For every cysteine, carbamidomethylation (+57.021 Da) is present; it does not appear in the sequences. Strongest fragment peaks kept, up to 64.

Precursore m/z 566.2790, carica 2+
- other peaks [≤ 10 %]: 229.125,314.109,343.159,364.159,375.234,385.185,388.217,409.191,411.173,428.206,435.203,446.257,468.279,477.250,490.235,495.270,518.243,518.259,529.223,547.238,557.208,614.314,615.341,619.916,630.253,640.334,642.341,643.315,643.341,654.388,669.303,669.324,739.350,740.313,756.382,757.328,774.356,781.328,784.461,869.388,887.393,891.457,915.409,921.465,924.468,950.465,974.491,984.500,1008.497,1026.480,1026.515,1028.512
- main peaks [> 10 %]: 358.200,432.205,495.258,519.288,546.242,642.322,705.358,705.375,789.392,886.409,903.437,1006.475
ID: DLNFFHPIE, probability 0.99
Formula: C54H74N12O15
Precursor mass error: +3.3 ppm
Share of listed intensity explained: 44%
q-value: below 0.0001
Stretches of unproven order: D1-L2, P7-I8
Annotated peaks: 358.200 is y3, 495.258 is y4, 642.322 is y5, 789.392 is y6, 903.437 is y7, 343.159 is b3, 490.235 is b4, 774.356 is b6, 984.500 is b8, 477.250 is y4-H2O, 886.409 is y7-NH3, 757.328 is b6-NH3, 432.205 is int FFH, 495.270 is int FHPI, 546.242 is int NFFH

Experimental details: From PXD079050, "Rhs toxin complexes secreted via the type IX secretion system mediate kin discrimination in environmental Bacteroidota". Sampled organism(s): Chryseobacterium nematophagum. Experimental condition: material: culture supernatant (secreted proteins); genotype: wild type; time: overnight culture; extract: TCA precipitation. The peptides come from proteins digested with trypsin. Instrument | timsTOF HT.